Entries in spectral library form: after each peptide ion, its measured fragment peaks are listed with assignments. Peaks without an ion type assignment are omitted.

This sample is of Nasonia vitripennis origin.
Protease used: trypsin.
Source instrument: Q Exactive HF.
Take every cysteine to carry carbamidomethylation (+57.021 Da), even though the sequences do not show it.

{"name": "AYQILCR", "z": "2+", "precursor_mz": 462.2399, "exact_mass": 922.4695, "peakList": [[84.04,252,"Q-NH3 immonium"],[86.10,999,"L/I immonium"],[101.07,328,"Q immonium"],[112.09,60,"R-NH3 immonium"],[133.04,42,"C(cam) immonium"],[136.08,683,"Y immonium"],[158.09,40,"y1-NH3+"],[175.12,386,"y1+"],[207.11,656,"a2+"],[235.11,151,"b2+"],[335.15,140,"y2+"],[363.17,80,"b3+"],[448.23,297,"y3+"],[561.32,402,"y4+"],[689.38,285,"y5+"]]}
ID confidence: 99%

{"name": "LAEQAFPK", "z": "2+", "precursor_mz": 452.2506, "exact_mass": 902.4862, "peakList": [[70.07,145,"P immonium"],[84.04,82,"E-H2O immonium"],[84.08,199,"K-NH3 immonium"],[86.10,999,"L/I immonium"],[101.07,54,"Q immonium"],[102.06,75,"E immonium"],[120.08,318,"F immonium"],[129.10,302,"y1-H2O+"],[130.09,92,"y1-NH3+"],[147.11,178,"y1+"],[157.13,216,"a2+"],[185.13,118,"b2+"],[226.15,35,"y2-H2O+"],[244.17,189,"y2+"],[311.13,45,"int. AEQ-H2O"],[329.15,40,"int. AEQ"],[391.24,31,"y3+"],[462.27,35,"y4+"],[590.33,32,"y5+"],[719.37,55,"y6+"],[790.41,42,"y7+"]]}
ID confidence: 99%

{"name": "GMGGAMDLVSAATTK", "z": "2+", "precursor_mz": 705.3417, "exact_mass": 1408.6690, "peakList": [[104.05,237,"M immonium"],[129.10,999,"y1-H2O+"],[130.09,302,"y1-NH3+"],[147.11,418,"y1+"],[161.07,545,"a2+"],[186.09,195,"int. GGA"],[189.07,337,"b2+"],[230.15,78,"y2-H2O+"],[246.09,80,"b3+"],[248.16,270,"y2+"],[346.15,135,"a5+"],[349.21,285,"y3+"],[374.15,193,"b5+"],[420.24,261,"y4+"],[491.28,238,"y5+"],[578.31,950,"y6+"],[677.38,700,"y7+"],[790.47,439,"y8+"],[905.49,937,"y9+"],[1036.53,794,"y10+"],[1164.60,77,"y12+"],[1221.61,540,"y13+"]]}
ID confidence: 99%

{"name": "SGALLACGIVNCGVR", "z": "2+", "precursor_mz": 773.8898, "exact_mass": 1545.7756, "peakList": [[145.06,94,"b2+"],[175.12,113,"y1+"],[185.13,41,"int. AL"],[199.18,45,"int. LL-CO"],[216.10,488,"b3+"],[227.17,44,"int. LL"],[242.15,38,"int. GAL"],[301.19,207,"a4+"],[311.17,64,"b4-H2O+"],[329.18,416,"b4+"],[331.21,40,"y3+"],[414.27,104,"a5+"],[424.25,74,"b5-H2O+"],[442.26,189,"b5+"],[485.31,52,"a6+"],[491.24,77,"y4+"],[495.29,55,"b6-H2O+"],[513.30,80,"b6+"],[605.28,223,"y5+"],[704.35,343,"y6+"],[817.43,94,"y7+"],[874.45,527,"y8+"],[1034.48,851,"y9+"],[1105.52,999,"y10+"],[1218.61,327,"y11+"]]}
ID confidence: 90%

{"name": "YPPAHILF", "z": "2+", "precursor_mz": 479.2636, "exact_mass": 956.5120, "peakList": [[70.07,400,"P immonium"],[86.10,999,"L/I immonium"],[110.07,96,"H immonium"],[120.08,269,"F immonium"],[136.08,445,"Y immonium"],[166.09,80,"y1+"],[233.13,169,"a2+"],[251.15,39,"int. HI"],[261.12,64,"b2+"],[279.17,43,"y2+"],[306.16,129,"int. PAH"],[397.73,29,"y7++"],[403.21,58,"int. PPAH"],[419.24,128,"int. PAHI"],[516.29,80,"int. PPAHI"],[529.31,35,"y4+"],[532.32,69,"int. PAHIL"],[566.27,42,"b5+"],[697.40,72,"y6+"]]}
ID confidence: 99%

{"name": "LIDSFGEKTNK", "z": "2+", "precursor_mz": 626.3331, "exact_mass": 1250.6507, "peakList": [[101.11,29,"K immonium"],[102.06,61,"E immonium"],[120.08,73,"F immonium"],[129.10,549,"y1-H2O+"],[130.09,81,"y1-NH3+"],[147.11,220,"y1+"],[199.18,999,"a2+"],[201.12,24,"int. ID-CO"],[227.17,289,"b2+"],[229.12,22,"int. ID"],[244.13,20,"y2-NH3+"],[261.16,25,"y2+"],[316.15,24,"int. IDS"],[342.20,106,"b3+"],[362.20,76,"y3+"],[407.15,68,"int. DSFG"],[429.23,24,"b4+"],[455.73,94,"y8++"],[472.28,22,"y4-H2O+"],[490.30,63,"y4+"],[513.25,187,"y9++"],[569.79,133,"y10++"],[617.82,26,"precursor-NH3++"],[659.34,26,"y6-NH3+"],[676.36,209,"y6+"],[823.43,102,"y7+"],[910.47,193,"y8+"],[1007.47,76,"y9-H2O+"],[1008.47,83,"y9-NH3+"],[1025.49,670,"y9+"],[1138.58,22,"y10+"]]}
ID confidence: 99%